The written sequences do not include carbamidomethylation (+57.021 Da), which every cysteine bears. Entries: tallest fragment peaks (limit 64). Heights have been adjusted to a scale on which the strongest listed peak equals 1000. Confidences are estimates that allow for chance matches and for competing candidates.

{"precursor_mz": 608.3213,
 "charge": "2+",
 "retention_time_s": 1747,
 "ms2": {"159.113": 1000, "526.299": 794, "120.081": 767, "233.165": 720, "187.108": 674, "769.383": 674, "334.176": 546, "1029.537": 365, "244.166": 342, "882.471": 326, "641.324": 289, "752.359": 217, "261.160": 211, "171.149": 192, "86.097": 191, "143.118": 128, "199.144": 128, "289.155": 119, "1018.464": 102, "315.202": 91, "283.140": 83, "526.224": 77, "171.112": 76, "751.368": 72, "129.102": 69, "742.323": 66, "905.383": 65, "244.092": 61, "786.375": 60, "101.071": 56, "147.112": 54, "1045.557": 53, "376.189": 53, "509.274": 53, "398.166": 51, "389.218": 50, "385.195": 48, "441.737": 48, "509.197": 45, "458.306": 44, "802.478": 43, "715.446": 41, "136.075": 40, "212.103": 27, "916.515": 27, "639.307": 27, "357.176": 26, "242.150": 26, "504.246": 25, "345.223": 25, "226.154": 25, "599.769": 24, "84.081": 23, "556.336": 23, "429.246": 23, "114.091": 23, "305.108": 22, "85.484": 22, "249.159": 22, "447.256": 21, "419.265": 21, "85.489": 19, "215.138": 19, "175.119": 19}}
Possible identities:
- SVFIQDPNAPK, very high, 99%
Mods: none | Elemental formula: C55H86N14O17 | Monoisotopic mass: 1214.6295 Da | Precursor error: -1.2 ppm | Matched intensity: 84% | Cleavages seen: 9 of 10 | Protein match: Fatty acid synthase (PSYICH_LOCUS15116, A0A9P0DBQ1) | Position in protein: 1366-1376 | Residues the ladder does not order: S1-V2
Fragment matches:
84.081	imm K-NH3
86.097	imm L/I
101.071	imm Q
120.081	imm F
129.102	y1-H2O
147.112	y1
159.113	a2
187.108	b2
212.103	internal PN
226.154	y2-H2O
233.165	internal FI-CO
242.150	internal IQ
244.092	internal QD
244.166	y2
261.160	internal FI
283.140	internal PNA
315.202	y3
334.176	b3
357.176	internal IQD
376.189	y7-H2O^2
385.195	y7^2
389.218	internal FIQ
398.166	internal DPNA
419.265	a4
429.246	y4
441.737	y8^2
447.256	b4
504.246	internal FIQD
509.274	y5-NH3
526.299	y5
641.324	y6
751.368	y7-H2O
752.359	y7-NH3
769.383	y7
882.471	y8
1029.537	y9

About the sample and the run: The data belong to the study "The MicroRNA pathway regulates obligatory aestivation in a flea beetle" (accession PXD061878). Sample from Psylliodes chrysocephalus. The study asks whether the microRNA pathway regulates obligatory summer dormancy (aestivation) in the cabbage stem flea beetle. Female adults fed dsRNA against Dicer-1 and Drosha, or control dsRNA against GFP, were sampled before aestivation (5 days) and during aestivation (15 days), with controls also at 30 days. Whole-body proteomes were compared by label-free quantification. Sample conditions: material: whole body, adult females (pool of 4). The peptides result from digestion with trypsin. Acquired on Q Exactive with HCD.